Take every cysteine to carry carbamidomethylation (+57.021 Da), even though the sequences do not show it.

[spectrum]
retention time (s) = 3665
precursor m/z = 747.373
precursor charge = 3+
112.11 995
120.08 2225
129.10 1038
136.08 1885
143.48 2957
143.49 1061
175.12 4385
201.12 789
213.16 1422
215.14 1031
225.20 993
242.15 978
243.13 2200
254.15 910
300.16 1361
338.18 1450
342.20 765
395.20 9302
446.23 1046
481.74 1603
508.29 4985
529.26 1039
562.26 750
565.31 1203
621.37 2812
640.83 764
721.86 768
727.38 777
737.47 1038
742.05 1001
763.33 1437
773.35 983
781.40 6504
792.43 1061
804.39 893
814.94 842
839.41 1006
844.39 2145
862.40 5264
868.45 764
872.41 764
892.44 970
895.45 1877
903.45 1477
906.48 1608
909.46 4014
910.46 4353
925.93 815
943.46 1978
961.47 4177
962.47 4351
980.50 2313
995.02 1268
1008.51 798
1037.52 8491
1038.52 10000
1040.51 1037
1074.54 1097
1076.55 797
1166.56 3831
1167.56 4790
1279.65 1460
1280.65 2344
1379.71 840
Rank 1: ASIQEM[Dioxidation]AVVLEGAQCIIGYR
Probability correct: 90%
Formula: C95H158N26O32S2
Matched intensity: 73%
Backbone bonds with an ion: 14 of 19
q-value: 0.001
Protein match: Condensin complex subunit dpy-26 (dpy-26, G5EGE9)
Neutral mass: 2239.097 Da
Residues whose order the peaks leave open: A1-E5, M6-A7
Assigned peaks:
- Imm-Y, 136.08
- y1, 175.12
- int SI, 201.12
- int VL, 213.16
- int LE-CO, 215.14
- int IQ, 242.15
- int LE, 243.13
- b3-H2O, 254.15
- int LEG, 300.16
- y2, 338.18
- int VLE, 342.20
- y3, 395.20
- y4, 508.29
- b5, 529.26
- y5, 621.37
- b7, 763.33
- y6, 781.40
- b8-H2O, 844.39
- b8, 862.40
- y7-NH3, 892.44
- y7, 909.46
- y7 iso1, 910.46
- b9-H2O, 943.46
- b9, 961.47
- b9 iso1, 962.47
- y8, 980.50
- y9, 1037.52
- y9 iso1, 1038.52
- b10, 1074.54
- y10, 1166.56
- y10 iso1, 1167.56
- y11, 1279.65

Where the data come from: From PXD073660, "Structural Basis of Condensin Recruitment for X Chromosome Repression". Derived from Caenorhabditis elegans. Recombinant proteins cross-linked with 0.5 mM BS3, cross-linked bands excised from SDS-PAGE, in-gel trypsin digest; Vanquish Neo with 50 cm µPAC Neo column, 60 min gradient; Orbitrap Ascend DDA, stepped HCD. Recorded for this sample: treatment: BS3 cross-linking; dose: 0.5 mM BS3; extract: in-gel trypsin digest of cross-linked bands. Proteins were cut into peptides with trypsin. The experiment used Orbitrap Ascend as its mass spectrometer.